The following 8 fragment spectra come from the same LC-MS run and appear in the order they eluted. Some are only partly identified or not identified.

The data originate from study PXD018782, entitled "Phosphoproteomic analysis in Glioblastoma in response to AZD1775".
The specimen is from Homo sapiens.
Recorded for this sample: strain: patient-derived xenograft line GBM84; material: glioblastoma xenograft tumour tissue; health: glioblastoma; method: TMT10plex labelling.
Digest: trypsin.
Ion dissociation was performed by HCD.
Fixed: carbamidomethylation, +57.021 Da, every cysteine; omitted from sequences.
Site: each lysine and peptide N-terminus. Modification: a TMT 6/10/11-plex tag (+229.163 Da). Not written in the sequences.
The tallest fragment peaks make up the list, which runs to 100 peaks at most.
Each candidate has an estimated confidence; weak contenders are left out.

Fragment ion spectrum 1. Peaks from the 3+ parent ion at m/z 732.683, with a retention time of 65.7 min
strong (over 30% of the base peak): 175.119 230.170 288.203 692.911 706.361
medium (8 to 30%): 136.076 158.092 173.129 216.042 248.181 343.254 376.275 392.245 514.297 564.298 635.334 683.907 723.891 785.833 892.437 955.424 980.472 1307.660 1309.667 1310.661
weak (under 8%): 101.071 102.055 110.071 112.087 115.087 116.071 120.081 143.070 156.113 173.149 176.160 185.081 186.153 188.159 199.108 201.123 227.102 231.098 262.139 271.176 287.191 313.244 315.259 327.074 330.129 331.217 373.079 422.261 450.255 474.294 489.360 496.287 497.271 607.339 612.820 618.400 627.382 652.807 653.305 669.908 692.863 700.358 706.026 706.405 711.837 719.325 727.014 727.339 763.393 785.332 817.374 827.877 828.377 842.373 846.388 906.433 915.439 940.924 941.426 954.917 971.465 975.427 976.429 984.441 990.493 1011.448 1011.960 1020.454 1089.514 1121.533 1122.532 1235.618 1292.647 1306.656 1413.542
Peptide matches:
1. GYNAQEYY(+79.97)DRIPELR	50%
2. GYNAQEY(+79.97)YDRIPELR	45%
The fragments leave the site open.
Peak assignments (first sequence):
230.170,cleaved tag
288.203,y(2)
175.119,y(1)
514.297,y(4)
216.042,imm(Y(ph))
136.076,imm(Y)
564.298,b(3)
955.424,y(14)++
392.245,y(6)++
785.833,b(10)++ isotope
158.092,y(1)-NH3
635.334,b(4)
892.437,b(6)
496.287,y(4)-H2O
785.332,b(10)++
763.393,b(5)
627.382,y(5)
450.255,b(2)
607.339,a(4)
287.191,b(1)
102.055,imm(E)
112.087,imm(R-NH3)
653.305,y(9)++ isotope
652.807,y(9)++
271.176,y(2)-NH3
954.917,b(13)++
101.071,imm(Q)
497.271,y(4)-NH3
422.261,a(2)

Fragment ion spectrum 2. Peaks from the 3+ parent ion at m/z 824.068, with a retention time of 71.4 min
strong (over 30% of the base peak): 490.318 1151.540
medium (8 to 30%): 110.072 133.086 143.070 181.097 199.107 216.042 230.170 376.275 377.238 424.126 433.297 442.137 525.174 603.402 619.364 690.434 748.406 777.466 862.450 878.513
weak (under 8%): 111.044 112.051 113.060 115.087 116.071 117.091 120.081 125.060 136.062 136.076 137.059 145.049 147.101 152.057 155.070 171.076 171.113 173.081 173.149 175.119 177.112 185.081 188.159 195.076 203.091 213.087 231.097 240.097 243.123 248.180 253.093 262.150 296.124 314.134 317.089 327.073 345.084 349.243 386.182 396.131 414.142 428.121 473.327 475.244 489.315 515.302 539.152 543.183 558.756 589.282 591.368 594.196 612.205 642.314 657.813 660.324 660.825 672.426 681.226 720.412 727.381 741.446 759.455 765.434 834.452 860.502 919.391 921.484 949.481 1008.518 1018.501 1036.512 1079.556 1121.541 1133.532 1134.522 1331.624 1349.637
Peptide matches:
1. FLEENSSDPTY(+79.97)TSSLGGK	98%
Elemental formula: C99[13C]8H167N22[15N]2O40P
Calculated mass: 2469.1718 Da
From protein: Ephrin type-B receptor 4 (EPHB4, P54760)
Taxon: Homo sapiens
Peak assignments:
490.318,b(2)
1151.540,b(8)
433.297,y(2)
230.170,cleaved tag
603.402,y(4)
424.126,int PTY(+79.97)-H2O
690.434,y(5)
181.097,int PT-H2O
216.042,imm(Y(ph))
878.513,y(7)
619.364,b(3)
777.466,y(6)
748.406,b(4)
862.450,b(5)
376.275,y(1)
442.137,int PTY(+79.97)
377.238,b(1)
199.107,int PT
949.481,b(6)
543.183,int PTY(+79.97)T
171.113,int LG
296.124,int DPT-H2O
1134.522,b(8)-NH3
345.084,int TY(+79.97)
1036.512,b(7)
1133.532,b(8)-H2O
317.089,int TY(+79.97)-CO
1018.501,b(7)-H2O
327.073,int TY(+79.97)-H2O
1121.541,y(8)
1331.624,b(10)-H2O
591.368,a(3)
349.243,a(1)
136.076,imm(Y)
120.081,imm(F)
921.484,a(6)
660.324,y(10)++
213.087,int DP
720.412,a(4)
314.134,int DPT
759.455,y(6)-H2O
834.452,a(5)
672.426,y(5)-H2O
1349.637,b(10)
860.502,y(7)-H2O
1008.518,a(7)

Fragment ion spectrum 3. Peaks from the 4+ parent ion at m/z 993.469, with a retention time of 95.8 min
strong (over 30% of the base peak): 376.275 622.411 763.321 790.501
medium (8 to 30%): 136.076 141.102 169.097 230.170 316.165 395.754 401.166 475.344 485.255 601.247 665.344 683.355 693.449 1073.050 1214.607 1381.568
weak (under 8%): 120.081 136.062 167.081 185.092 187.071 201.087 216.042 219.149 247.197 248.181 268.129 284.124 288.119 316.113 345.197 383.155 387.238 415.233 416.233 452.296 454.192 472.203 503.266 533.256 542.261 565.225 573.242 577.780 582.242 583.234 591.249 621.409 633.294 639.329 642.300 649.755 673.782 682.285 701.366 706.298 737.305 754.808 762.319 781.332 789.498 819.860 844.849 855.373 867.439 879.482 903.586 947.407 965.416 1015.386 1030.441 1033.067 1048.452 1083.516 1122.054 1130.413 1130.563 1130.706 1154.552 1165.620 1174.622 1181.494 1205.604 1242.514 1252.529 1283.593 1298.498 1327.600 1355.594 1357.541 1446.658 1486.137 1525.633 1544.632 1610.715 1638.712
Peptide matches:
1. DAS(+79.97)PTPSTDAEYPANGSGADRIY(+79.97)DLNIPAFVK	98%
Elemental formula: C163[13C]8H264N40[15N]2O62P2
Calculated mass: 3969.8481 Da
From protein: Cytoplasmic protein NCK2 (NCK2, O43639)
Taxon: Homo sapiens
Peak assignments:
790.501,y(5)
763.321,b(5)-H2O
376.275,y(1)
622.411,y(3)
485.255,b(3)-H3PO4
169.097,int PA
395.754,y(5)++
475.344,y(2)
136.076,imm(Y)
693.449,y(4)
141.102,int PA-CO
401.166,int PSTD
683.355,b(5)-H3PO4
230.170,cleaved tag
601.247,int PSTDAE
316.165,int PAF
1073.050,y(17)++
1381.568,b(11)
781.332,b(5)
345.197,b(1)
1283.593,b(11)-H3PO4
1083.516,b(9)-H3PO4
472.203,int PSTDA
583.234,b(3)
416.233,b(2)
201.087,int AE
1181.494,b(9)
120.081,imm(F)
1525.633,b(26)-H2O++
1446.658,b(12)-H3PO4
387.238,y(5)-NH3++
879.482,y(12)++
1130.706,y(8)
1205.604,y(20)-NH3++
867.439,b(7)-H3PO4
415.233,int PAFV
316.113,int DAE
903.586,y(6)
1544.632,b(12)
187.071,int DA
947.407,b(7)-H2O
965.416,b(7)
167.081,int PS-H2O
1154.552,b(10)-H3PO4
452.296,y(6)++
1048.452,b(8)-H2O
185.092,int PS
216.042,imm(Y(ph))
288.119,int TDA
1252.529,b(10)
565.225,b(3)-H2O

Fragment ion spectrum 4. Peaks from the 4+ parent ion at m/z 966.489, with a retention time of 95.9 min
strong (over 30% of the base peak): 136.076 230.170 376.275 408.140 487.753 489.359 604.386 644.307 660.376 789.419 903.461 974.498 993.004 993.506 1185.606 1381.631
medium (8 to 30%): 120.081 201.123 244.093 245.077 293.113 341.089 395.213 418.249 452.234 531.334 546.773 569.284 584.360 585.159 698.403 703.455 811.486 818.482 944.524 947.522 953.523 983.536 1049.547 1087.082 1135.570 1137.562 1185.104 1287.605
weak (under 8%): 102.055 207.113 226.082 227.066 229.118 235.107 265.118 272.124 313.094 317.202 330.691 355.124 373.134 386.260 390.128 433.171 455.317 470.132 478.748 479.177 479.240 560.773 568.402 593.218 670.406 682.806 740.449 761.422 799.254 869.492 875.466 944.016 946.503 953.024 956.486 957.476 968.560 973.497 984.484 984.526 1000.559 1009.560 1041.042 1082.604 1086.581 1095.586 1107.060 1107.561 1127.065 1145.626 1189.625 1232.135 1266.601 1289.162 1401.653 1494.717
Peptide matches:
1. STLEENAYEDIVGDLPKENPY(+79.97)EDVDLK	99%
Elemental formula: C159[13C]12H268N34[15N]3O61P
Calculated mass: 3861.9058 Da
From protein: DENN domain-containing protein 2B (DENND2B, P78524)
Taxon: Homo sapiens
Peak assignments:
974.498,b(7)
136.076,imm(Y)
489.359,y(2)
660.376,b(4)
993.506,y(12)++ isotope
789.419,b(5)
408.140,int YED
903.461,b(6)
1381.631,b(10)
376.275,y(1)
604.386,y(3)
230.170,cleaved tag
993.004,y(12)++
644.307,y(8)++
1185.606,y(16)++ isotope
1135.570,y(15)++
703.455,y(4)
531.334,b(3)
698.403,int PKEN
293.113,int YE
1049.547,y(13)++
1287.605,y(8)
818.482,y(5)
1137.562,b(8)
947.522,y(6)
1185.104,y(16)++
244.093,int EN
341.089,int PY(+79.97)
585.159,int PY(+79.97)ED
201.123,int DI-CO
245.077,int ED
418.249,b(2)
584.360,int PKE
946.503,a(7)
455.317,int PK
1107.561,y(14)++ isotope
1266.601,b(9)
102.055,imm(E)
265.118,int YE-CO
207.113,int AY-CO
226.082,int EN-H2O
272.124,int VGD
479.177,int AYED
1401.653,y(9)
956.486,b(7)-H2O
799.254,int PY(+79.97)EDVD
317.202,b(1)
235.107,int AY
1494.717,b(11)
390.128,int YED-H2O
313.094,int PY(+79.97)-CO
957.476,b(7)-NH3
227.066,int ED-H2O
229.118,int DI
470.132,int PY(+79.97)E
1127.065,y(15)-NH3++
1107.060,y(14)++
984.484,y(12)-NH3++
355.124,int EEN-H2O
568.402,int LPK
875.466,a(6)
761.422,a(5)
1041.042,y(13)-NH3++
373.134,int EEN

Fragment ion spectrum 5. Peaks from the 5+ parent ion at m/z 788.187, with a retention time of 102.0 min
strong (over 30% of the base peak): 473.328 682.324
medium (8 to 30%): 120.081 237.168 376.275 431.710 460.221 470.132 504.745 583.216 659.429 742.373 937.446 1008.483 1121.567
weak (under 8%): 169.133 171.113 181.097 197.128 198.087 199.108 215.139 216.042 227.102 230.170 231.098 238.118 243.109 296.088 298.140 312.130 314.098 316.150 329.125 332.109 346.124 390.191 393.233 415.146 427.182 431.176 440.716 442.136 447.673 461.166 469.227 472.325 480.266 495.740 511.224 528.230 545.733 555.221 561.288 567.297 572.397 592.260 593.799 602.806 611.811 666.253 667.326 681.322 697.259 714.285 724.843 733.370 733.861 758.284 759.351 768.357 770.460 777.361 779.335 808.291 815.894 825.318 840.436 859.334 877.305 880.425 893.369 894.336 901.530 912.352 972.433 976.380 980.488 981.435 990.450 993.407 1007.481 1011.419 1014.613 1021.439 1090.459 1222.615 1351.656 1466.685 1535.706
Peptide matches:
1. YSSDPTGALTEDSIDDTFLPVPEY(+79.97)INQSVPK	99%
Elemental formula: C167[13C]8H269N36[15N]2O62P
Calculated mass: 3935.9011 Da
From protein: Epidermal growth factor receptor (EGFR, P00533)
Taxon: Homo sapiens
Peak assignments:
473.328,y(2)
682.324,b(4)
1008.483,b(8)
470.132,int PEY(+79.97)
120.081,imm(F)
583.216,int PEY(+79.97)I
742.373,y(10)++
237.168,y(2)++
376.275,y(1)
659.429,y(4)
1121.567,b(9)
937.446,b(7)
572.397,y(3)
697.259,int PEY(+79.97)IN
169.133,int PV-CO
825.318,int PEY(+79.97)INQ
197.128,int PV
880.425,b(6)
227.102,int PE
901.530,y(6)
230.170,cleaved tag
666.253,int PVPEY(+79.97)
314.098,int EDS-H2O
779.335,int PVPEY(+79.97)I
733.861,y(10)-NH3++
181.097,int PT-H2O
980.488,a(8)
332.109,int EDS
199.108,int PT
346.124,int TED
840.436,y(12)++
393.233,b(1)
215.139,int LT
1222.615,b(10)
231.098,int TE
733.370,y(10)-H2O++
1014.613,y(7)
243.109,int NQ
1351.656,b(11)
770.460,y(5)-NH3
1535.706,b(13)-H2O
298.140,int DSI-H2O
431.176,int DSID
480.266,b(2)
567.297,b(3)
216.042,imm(Y(ph))
316.150,int DSI
171.113,int PT-CO
1466.685,b(12)

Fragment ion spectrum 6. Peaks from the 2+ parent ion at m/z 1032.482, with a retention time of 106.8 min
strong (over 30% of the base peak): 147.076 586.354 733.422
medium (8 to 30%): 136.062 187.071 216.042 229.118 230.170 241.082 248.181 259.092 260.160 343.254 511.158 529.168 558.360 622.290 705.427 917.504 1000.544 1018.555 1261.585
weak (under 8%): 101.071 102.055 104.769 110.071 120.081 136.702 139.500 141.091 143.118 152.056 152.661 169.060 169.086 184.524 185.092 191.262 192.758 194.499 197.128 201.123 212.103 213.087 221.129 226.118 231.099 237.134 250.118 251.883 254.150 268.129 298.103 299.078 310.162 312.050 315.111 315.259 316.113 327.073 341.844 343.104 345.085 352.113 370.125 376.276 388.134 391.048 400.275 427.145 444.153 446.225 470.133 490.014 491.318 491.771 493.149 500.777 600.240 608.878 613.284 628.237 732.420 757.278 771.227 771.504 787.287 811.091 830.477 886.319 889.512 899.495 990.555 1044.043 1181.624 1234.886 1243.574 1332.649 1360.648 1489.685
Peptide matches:
1. IGWFPSTY(+79.97)VEEEGIQ	99%
Elemental formula: C90[13C]4H136N18[15N]O31P
Calculated mass: 2062.9492 Da
From protein: Guanine nucleotide exchange factor VAV2 (VAV2, P52735)
Taxon: Homo sapiens
Peak assignments:
733.422,b(4)
147.076,y(1)
586.354,b(3)
705.427,a(4)
216.042,imm(Y(ph))
241.082,int EE-H2O
917.504,b(6)
1261.585,b(8)
558.360,a(3)
1018.555,b(7)
230.170,cleaved tag
1000.544,b(7)-H2O
187.071,int EG
259.092,int EE
529.168,int PSTY(+79.97)
343.254,b(1)
260.160,y(2)
229.118,int VE
400.275,b(2)
102.055,imm(E)
1360.648,b(9)
757.278,int PSTY(+79.97)VE
298.103,int EEG-H2O
316.113,int EEG
327.073,int TY(+79.97)-H2O
1243.574,b(8)-H2O
1489.685,b(10)
345.085,int TY(+79.97)
628.237,int PSTY(+79.97)V
899.495,b(6)-H2O
889.512,a(6)
120.081,imm(F)
185.092,int PS
101.071,imm(Q)
315.259,a(1)
370.125,int EEE-H2O
1332.649,a(9)
315.111,int Y(+79.97)V-CO
830.477,b(5)
169.060,int EG-H2O
444.153,int TY(+79.97)V
201.123,int VE-CO
343.104,int Y(+79.97)V
990.555,a(7)
446.225,y(4)
388.134,int EEE
231.099,int EE-CO

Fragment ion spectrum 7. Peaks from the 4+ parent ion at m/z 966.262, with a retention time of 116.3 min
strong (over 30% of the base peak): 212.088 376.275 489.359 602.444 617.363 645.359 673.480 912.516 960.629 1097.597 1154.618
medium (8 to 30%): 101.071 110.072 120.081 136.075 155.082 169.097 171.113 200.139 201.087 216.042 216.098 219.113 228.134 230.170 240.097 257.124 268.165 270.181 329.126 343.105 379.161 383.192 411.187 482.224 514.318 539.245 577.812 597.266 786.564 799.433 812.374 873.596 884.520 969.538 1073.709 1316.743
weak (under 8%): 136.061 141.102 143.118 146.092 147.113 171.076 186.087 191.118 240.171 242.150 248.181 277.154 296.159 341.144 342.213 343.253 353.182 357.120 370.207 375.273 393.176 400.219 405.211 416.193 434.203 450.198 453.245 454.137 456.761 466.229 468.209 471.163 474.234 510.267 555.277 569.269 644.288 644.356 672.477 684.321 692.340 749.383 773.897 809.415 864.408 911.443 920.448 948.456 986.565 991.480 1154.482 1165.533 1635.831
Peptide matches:
1. LGGGMPGLGQGPPTDAPAVDTAEQVY(+79.97)ISSLALLK	98%
Elemental formula: C163[13C]8H280N39[15N]2O55PS
Calculated mass: 3861.0041 Da
From protein: 26S proteasome non-ATPase regulatory subunit 14 (PSMD14, O00487)
Taxon: Homo sapiens
Peak assignments:
645.359,b(5)
376.275,y(1)
673.480,y(4)
489.359,y(2)
602.444,y(3)
1154.618,b(11)
1097.597,b(10)
912.516,b(8)
960.629,y(7)
617.363,a(5)
799.433,b(7)
411.187,int PPTD
230.170,cleaved tag
969.538,b(9)
514.318,b(4)
873.596,y(6)
786.564,y(5)
482.224,int PPTDA
1316.743,y(9)
343.105,int VY(+79.97)
216.042,imm(Y(ph))
884.520,a(8)
101.071,imm(Q)
1073.709,y(8)
268.165,int PGL
171.113,int GL
383.192,int PAVD
228.134,int QV
136.075,imm(Y)
155.082,int PG
329.126,int Y(+79.97)I-CO
169.097,int AP
201.087,int AE
200.139,int QV-CO
1635.831,b(16)
357.120,int Y(+79.97)I
343.253,b(1)
143.118,int GL-CO
471.163,int QVY(+79.97)
353.182,int GPPT
141.102,int AP-CO
296.159,int PPT
555.277,int PAVDTA
453.245,int PGLGQ
186.087,int GQ
510.267,int PGLGQG

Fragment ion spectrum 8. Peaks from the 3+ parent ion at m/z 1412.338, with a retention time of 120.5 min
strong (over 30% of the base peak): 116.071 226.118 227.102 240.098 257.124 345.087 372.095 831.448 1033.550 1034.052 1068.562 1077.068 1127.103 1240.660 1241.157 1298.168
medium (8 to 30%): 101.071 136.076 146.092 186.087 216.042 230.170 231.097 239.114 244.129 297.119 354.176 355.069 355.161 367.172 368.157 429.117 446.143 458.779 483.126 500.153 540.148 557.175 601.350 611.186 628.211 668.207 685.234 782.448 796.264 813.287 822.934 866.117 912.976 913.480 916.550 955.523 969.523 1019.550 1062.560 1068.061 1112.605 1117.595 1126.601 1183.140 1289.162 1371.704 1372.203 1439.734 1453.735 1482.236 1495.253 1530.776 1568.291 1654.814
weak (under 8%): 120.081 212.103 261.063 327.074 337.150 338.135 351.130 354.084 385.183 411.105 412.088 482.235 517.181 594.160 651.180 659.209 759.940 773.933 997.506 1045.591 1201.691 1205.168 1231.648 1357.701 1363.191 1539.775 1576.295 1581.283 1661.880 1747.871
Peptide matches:
1. EKAEERPTFDYLQSVLDDFYTATEGQY(+79.97)QQQP	55%
2. EKAEERPTFDYLQSVLDDFY(+79.97)TATEGQYQQQP	40%
The fragments leave the site open.
From protein: Tyrosine-protein kinase Lyn (LYN, P07948)
Taxon: Homo sapiens
Peak assignments (first sequence):
831.448,b(10)++
227.102,y(2)-NH3
1241.157,b(17)++ isotope
226.118,y(2)-H2O
1034.052,b(13)++ isotope
1298.168,b(18)++
1068.562,b(14)-NH3++
116.071,y(1)
1077.068,b(14)++
1127.103,b(15)++ isotope
1033.550,b(13)++
1240.660,b(17)++
1068.061,b(14)-H2O++
429.117,int GQY(+79.97)
216.042,imm(Y(ph))
500.153,int QY(+79.97)Q
557.175,int GQY(+79.97)Q
1126.601,b(15)++
1372.203,b(19)++ isotope
913.480,b(11)++ isotope
230.170,cleaved tag
969.523,b(12)++
101.071,imm(Q)
354.176,y(3)-H2O
916.550,b(4)
912.976,b(11)++
1495.253,b(21)-NH3++
1183.140,b(16)++
355.161,y(3)-NH3
628.211,int QY(+79.97)QQ
822.934,b(10)-NH3++
458.779,b(4)++
1117.595,b(15)-H2O++
1371.704,b(19)++
601.350,b(6)++
1289.162,b(18)-H2O++
136.076,imm(Y)
244.129,y(2)
1530.776,b(22)-NH3++
1661.880,b(10)
120.081,imm(F)
1231.648,b(17)-H2O++
385.183,int QQQ
1045.591,b(5)
1363.191,b(19)-NH3++
1201.691,b(6)
773.933,b(9)++
1581.283,b(23)-NH3++
482.235,y(4)-H2O